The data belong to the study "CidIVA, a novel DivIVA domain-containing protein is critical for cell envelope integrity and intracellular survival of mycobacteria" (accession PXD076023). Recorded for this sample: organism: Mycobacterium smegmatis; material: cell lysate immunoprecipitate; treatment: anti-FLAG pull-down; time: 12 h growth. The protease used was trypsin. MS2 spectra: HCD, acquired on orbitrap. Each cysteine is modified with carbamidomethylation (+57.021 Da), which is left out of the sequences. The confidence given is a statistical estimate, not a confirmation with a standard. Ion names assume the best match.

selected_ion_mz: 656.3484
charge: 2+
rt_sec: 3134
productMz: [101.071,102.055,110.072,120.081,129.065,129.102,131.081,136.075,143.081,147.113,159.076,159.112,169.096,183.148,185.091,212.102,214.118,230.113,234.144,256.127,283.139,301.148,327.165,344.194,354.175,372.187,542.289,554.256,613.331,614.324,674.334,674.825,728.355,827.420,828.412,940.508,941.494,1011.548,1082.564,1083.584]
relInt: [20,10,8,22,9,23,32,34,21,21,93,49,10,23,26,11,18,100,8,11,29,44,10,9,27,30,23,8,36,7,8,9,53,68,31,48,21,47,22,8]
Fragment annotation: 147.113 (y(1) +K) | 542.289 (y(6)) | 613.331 (y(7) +A) | 728.355 (y(8) +D) | 940.508 (y(10) +LV) | 1011.548 (y(11) +A) | 1082.564 (y(12) +A) | 159.076 (b(2) +SA) | 230.113 (b(3) +A) | 301.148 (b(4) +A) | 372.187 (b(5) +A) | 827.420 (b(10)) | 129.102 (y(1)-H2O) | 212.102 (b(3)-H2O) | 283.139 (b(4)-H2O) | 354.175 (b(5)-H2O) | 131.081 (a(2)) | 344.194 (a(5)) | 101.071 (internal AG-CO) | 129.065 (internal AG) | 143.081 (internal AA) | 214.118 (internal AAA)
Top hit: SAAAALVDAGAD[-18.0106]AVK (very likely, 85%)
Modified residues: dehydration on D12
Chemical formula: C56H94N16O20
Precursor mass error: -0.6 ppm
Matched intensity: 72%
Cleavages seen: 9 of 14
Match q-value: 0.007
Observed mass: 1310.682 Da